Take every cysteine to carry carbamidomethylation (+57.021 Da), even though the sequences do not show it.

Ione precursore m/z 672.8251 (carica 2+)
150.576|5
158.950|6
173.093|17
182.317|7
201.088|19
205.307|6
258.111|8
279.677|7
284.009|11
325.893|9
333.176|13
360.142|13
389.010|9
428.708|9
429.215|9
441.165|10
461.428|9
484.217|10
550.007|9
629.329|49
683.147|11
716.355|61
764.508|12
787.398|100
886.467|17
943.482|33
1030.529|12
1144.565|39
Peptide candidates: {"AEGGSGVASPAQADK": "99%"}
Mods: none
Elemental formula: C54H89N17O23
Precursor mass error: +2.9 ppm
Explained intensity: 73%
Backbone bonds with an ion: 9 of 14
Protein's organism: Homo sapiens
Precursor neutral mass: 1343.636 Da
Fragment annotation:
* 787.398 = y8
* 716.355 = y7
* 629.329 = y6
* 1144.565 = y13
* 943.482 = y10
* 201.088 = b2
* 886.467 = y9
* 173.093 = a2
* 333.176 = y3
* 1030.529 = y11
* 441.165 = b6-H2O
* 258.111 = b3

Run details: Material from Homo sapiens was analysed. The peptide ions were fragmented by HCD.